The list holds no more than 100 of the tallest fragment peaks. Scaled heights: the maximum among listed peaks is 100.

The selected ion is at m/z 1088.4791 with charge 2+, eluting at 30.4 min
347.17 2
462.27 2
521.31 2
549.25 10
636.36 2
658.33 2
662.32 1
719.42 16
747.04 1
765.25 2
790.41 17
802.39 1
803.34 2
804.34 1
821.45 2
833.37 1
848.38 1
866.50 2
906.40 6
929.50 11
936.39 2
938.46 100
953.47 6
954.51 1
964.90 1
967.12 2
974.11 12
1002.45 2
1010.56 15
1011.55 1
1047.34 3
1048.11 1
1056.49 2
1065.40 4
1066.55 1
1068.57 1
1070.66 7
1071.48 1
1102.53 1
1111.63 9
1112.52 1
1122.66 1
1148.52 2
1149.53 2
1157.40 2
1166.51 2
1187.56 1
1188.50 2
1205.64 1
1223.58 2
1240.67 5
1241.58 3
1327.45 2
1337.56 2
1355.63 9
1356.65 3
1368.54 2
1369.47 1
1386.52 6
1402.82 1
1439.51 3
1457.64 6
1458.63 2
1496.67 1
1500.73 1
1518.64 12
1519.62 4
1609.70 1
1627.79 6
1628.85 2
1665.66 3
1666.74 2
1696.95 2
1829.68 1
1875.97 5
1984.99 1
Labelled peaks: {"938.46": "y17^2+", "790.41": "y8", "719.42": "y7", "1010.56": "y10", "974.11": "y18^2+", "1518.64": "y14", "929.50": "y17-H2O^2+", "549.25": "y5", "1111.63": "y11", "1355.63": "y13", "1386.52": "b12", "953.47": "y9", "1457.64": "b13", "1627.79": "b15", "1240.67": "y12", "1875.97": "y17", "1519.62": "y14 iso1", "1065.40": "b9", "1439.51": "b13-H2O", "1665.66": "y15", "1356.65": "y13 iso1", "1047.34": "b9-H2O", "1241.58": "y12 iso1", "1368.54": "b12-H2O", "462.27": "y4", "1666.74": "y15 iso1", "1148.52": "b10-H2O", "821.45": "b7", "1166.51": "b10", "1628.85": "b15 iso1", "1458.63": "b13 iso1", "1149.53": "b10-H2O iso1", "954.51": "y9 iso1", "1112.52": "y11 iso1", "1369.47": "b12-H2O iso1", "1066.55": "b9 iso1", "662.32": "y6", "1609.70": "b15-H2O", "1011.55": "y10 iso1"}
Proposed peptide: [+57.0215]-DGAPLM[+15.9949]YDETGYAGLSDTAR
How sure: 0.75
Other contenders: D[+57.0215]GAPLM[+15.9949]YDETGYAGLSDTAR (confidence 0.10)
The doubt is over which residue is modified.
Protein match: Glutamine synthetase (glnA1, P9WN39)
Organism: Mycobacterium tuberculosis
Measured neutral mass: 2174.944 Da

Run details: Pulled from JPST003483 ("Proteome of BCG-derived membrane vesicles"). The analysed material came from Mycobacterium tuberculosis variant bovis BCG. Recorded for this sample: strain: BCG; material: membrane vesicles; extract: SDS-PAGE in-gel tryptic digest. Digested with trypsin. Mass spectrometer used: LTQ Orbitrap Velos Pro. Low-resolution MS/MS; allow 0.5 m/z on fragment masses.